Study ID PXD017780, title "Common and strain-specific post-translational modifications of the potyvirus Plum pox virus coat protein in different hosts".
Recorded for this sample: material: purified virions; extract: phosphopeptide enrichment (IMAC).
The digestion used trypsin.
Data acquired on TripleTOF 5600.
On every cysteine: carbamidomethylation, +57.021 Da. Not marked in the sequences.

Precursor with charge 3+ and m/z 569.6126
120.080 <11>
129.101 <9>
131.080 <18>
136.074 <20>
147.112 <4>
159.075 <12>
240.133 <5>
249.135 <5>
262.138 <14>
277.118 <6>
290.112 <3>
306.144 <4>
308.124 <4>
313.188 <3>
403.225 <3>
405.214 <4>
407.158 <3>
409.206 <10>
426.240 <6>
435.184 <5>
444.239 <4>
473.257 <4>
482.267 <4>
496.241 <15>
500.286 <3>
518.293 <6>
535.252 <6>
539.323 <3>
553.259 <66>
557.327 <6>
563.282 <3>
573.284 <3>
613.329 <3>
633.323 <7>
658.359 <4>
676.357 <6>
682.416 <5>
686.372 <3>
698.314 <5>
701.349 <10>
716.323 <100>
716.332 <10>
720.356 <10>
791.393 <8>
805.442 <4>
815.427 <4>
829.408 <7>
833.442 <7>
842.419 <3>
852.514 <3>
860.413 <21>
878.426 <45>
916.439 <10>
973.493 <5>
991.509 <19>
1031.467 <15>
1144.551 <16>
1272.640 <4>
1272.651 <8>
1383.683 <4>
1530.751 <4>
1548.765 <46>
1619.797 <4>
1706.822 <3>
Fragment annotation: {"716.323": "y6", "553.259": "y5", "1548.765": "y13", "878.426": "b8", "860.413": "b8-H2O", "136.074": "Imm-Y", "991.509": "b9", "131.080": "a2", "1144.551": "y10", "1031.467": "y9", "496.241": "y4", "262.138": "y2", "159.075": "b2", "120.080": "Imm-F", "409.206": "y3", "916.439": "y8", "701.349": "y12 2+", "129.101": "y1-H2O", "1272.651": "y11", "791.393": "b7", "829.408": "y7", "535.252": "y5-H2O", "518.293": "internal-FEKL", "676.357": "b6", "277.118": "internal-FE", "973.493": "b9-H2O", "435.184": "b4", "698.314": "y6-H2O", "1530.751": "y13-H2O", "405.214": "internal-FEK", "147.112": "y1", "1383.683": "y12-H2O", "308.124": "internal-YGS", "658.359": "b6-H2O", "1619.797": "y14", "306.144": "b3", "407.158": "internal-GSFD", "1706.822": "prec", "290.112": "internal-YGS-H2O", "563.282": "b5"}
Call: SAFEKLDSIYGSFDK
Confidence in the match: high
Modified residues: none | Error: -2.3 ppm | Share of listed intensity explained: 83% | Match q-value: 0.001 | Observed mass: 1705.816 Da | Order taken from the database: none